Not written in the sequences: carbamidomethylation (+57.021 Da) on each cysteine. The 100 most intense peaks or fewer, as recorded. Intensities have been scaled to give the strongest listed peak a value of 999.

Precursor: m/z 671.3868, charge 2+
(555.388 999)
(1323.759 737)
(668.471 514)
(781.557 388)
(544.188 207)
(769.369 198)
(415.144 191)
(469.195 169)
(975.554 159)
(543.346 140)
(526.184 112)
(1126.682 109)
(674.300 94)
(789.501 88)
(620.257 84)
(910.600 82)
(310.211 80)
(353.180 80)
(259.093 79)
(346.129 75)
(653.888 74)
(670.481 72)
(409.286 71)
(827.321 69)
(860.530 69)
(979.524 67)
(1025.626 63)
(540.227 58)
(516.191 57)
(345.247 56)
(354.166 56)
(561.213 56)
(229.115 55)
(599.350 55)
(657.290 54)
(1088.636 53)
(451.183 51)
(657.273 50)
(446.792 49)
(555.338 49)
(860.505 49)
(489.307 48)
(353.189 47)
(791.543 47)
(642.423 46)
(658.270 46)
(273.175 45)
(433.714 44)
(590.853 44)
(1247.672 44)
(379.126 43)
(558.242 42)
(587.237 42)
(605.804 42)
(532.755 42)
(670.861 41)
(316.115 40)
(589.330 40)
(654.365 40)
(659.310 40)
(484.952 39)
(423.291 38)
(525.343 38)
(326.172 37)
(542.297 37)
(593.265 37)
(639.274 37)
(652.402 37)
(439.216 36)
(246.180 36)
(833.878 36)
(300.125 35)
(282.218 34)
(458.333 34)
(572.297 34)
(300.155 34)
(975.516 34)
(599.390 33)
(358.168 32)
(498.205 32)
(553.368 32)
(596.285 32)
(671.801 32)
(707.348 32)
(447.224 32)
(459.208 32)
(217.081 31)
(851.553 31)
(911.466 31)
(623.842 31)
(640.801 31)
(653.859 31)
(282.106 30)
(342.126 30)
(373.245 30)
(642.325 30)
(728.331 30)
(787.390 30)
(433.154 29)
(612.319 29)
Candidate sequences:
- QSTDELLPLVVK: 0.99
Modifications: none; Calculated mass: 1340.7551 Da; Mass error: +2.9 ppm; Share of listed intensity explained: 43%; Backbone bonds with an ion: 9 of 11; Source protein: UDP-N-acetylmuramoyl-tripeptide--D-alanyl-D-alanine ligase (murF, Q57C74); Position in protein: 434-445; Taxon: Brucella abortus; Measured neutral mass: 1340.759 Da; Order not shown by the fragments: Q1-S2, V11-K12
Fragment matches: y2 = 246.180, y3 = 345.247, y4 = 458.333, y5 = 555.388, y6 = 668.471, y7 = 781.557, y8 = 910.600, y9 = 1025.626, y10 = 1126.682, b5 = 561.213, b6 = 674.300, b7 = 787.390, y8-H2O^2 = 446.792, b4-NH3 = 415.144, b5-NH3 = 544.188, b6-NH3 = 657.273, b7-H2O = 769.369, b9-H2O = 979.524, internal-TD = 217.081, internal-PLV = 310.211, internal-STDE = 433.154, internal-TDEL = 459.208

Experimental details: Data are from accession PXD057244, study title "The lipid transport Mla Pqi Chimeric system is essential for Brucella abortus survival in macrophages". Sample from Brucella abortus. Conditions of this sample: material: cell lysate; extract: Strep-tag affinity pull-down of MpcA (MagStrep XT beads). Protease used: trypsin. What were the spectra measured on? timsTOF Pro.